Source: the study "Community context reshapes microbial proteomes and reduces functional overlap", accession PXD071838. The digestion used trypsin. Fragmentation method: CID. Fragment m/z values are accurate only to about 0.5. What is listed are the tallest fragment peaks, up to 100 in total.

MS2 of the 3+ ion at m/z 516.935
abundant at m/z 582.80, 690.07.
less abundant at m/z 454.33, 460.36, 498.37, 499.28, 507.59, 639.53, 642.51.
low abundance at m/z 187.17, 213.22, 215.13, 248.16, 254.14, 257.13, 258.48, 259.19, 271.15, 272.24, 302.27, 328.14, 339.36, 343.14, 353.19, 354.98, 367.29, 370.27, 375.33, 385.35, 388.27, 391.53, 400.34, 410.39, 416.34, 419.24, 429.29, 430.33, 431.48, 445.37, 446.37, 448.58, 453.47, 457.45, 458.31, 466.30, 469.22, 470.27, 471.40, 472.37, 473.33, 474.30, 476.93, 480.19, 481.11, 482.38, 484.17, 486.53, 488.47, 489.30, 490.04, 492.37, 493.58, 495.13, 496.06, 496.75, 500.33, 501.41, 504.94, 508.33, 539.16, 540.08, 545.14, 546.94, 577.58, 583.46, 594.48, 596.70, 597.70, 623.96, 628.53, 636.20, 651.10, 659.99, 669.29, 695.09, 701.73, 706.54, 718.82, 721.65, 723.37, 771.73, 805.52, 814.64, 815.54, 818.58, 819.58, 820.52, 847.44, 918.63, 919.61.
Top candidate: GITISSAHIEYETK (99%)
Mods: none | Bond coverage: 6 of 13 | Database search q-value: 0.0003 | From protein: Elongation factor Tu (tuf, A0A1M5ZS90) | Taxon: Butyrivibrio fibrisolvens | Order not fixed by the main ion series: S6-E12, T13-K14
Fragment ions:
* 248.16 = y2
* 582.80 = y10++
* 639.53 = y11++
* 690.07 = y12++
* 498.37 = y13+++
* 272.24 = b3
* 385.35 = b4
* 472.37 = b5
* 454.33 = b5-H2O
* 642.51 = b12-H2O++
* 460.36 = y7++ or y12+++